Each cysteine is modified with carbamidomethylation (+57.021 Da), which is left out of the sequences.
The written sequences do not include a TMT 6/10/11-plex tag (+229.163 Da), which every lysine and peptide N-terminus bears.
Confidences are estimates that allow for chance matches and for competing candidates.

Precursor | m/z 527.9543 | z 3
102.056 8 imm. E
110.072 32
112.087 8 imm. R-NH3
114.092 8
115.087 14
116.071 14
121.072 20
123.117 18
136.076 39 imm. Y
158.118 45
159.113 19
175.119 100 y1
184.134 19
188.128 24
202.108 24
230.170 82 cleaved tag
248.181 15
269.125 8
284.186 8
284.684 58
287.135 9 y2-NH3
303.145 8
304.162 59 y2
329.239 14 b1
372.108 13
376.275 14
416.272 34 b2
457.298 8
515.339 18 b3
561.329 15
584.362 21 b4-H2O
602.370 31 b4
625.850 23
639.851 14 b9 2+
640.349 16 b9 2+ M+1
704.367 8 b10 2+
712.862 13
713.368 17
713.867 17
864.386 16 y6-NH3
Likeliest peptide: VSVSVYREEER (confident)
Modifications: only the fixed ones
Elemental formula: C65[13C]4H113N18[15N]O23
Calculated mass: 1580.8361 Da
Error: +3.1 ppm
Matched intensity: 51%
Bond coverage: 6 of 10
From protein: Titin (Ttn, A2ASS6)
Position in protein: 10383-10393
Observed mass: 1580.841 Da

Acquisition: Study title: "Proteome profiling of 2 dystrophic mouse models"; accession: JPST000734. Sample organism: Mus musculus. Sample conditions: strain: C57BL/6 background; material: tibialis anterior muscle; health: mixed: healthy and Duchenne muscular dystrophy models; time: 80 weeks of age; multiplexed genotypes: wild type, mdx, mdx52 (3 mice each); fraction: IEF fraction 72. Digestion was done with trypsin. Acquisition: HCD on Q Exactive.